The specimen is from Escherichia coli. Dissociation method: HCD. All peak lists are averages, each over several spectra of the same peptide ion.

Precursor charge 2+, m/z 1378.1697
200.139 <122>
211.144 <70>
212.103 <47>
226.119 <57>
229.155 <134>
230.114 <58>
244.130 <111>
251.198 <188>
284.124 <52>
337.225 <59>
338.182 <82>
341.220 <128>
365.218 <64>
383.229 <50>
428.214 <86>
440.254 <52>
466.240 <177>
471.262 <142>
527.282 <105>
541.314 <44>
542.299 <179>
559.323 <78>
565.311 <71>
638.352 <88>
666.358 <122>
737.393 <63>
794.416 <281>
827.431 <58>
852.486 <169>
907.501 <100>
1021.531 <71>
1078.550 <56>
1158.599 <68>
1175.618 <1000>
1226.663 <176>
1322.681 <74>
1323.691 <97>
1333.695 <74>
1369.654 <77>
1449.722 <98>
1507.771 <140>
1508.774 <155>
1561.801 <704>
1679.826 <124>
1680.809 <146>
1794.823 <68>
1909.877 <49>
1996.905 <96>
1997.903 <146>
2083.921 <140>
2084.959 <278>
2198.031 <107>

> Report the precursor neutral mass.
The value is 2754.325 Da, the product of (m/z − 1.00728) and 2.

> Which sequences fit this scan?
QVLFALSSDDGDQGFPGNLGATVQYR - very high

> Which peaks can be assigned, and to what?
200.139 a2
212.103 internal-GAT-H2O
230.114 internal-GAT
338.182 y2
341.220 b3
466.240 y3
471.262 b4-NH3
541.314 b5-H2O
542.299 b5-NH3
559.323 b5
565.311 y4
666.358 y5
737.393 y6
794.416 y7
907.501 y8
1021.531 y9
1078.550 y10
1158.599 y11-NH3
1175.618 y11
1322.681 y12
1323.691 y12 M+1
1369.654 p-NH3++
1507.771 y14
1508.774 y14 M+1
1679.826 y16
1680.809 y16 M+1
1794.823 y17
1909.877 y18
1996.905 y19
1997.903 y19 M+1
2083.921 y20

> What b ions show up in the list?
b3 and b5.

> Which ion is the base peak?
The signal at m/z 1175.618 is annotated y11: the last 11 residues (PGNLGATVQYR), charge 1+.

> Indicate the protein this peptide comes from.
Aldose 1-epimerase (galM, P0A9C3), residues 124 to 149.

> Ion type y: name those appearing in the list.
y2, y3, y4, y5, y6, y7, y8, y9, y10, y11, y12, y14, y16, y17, y18, y19 and y20.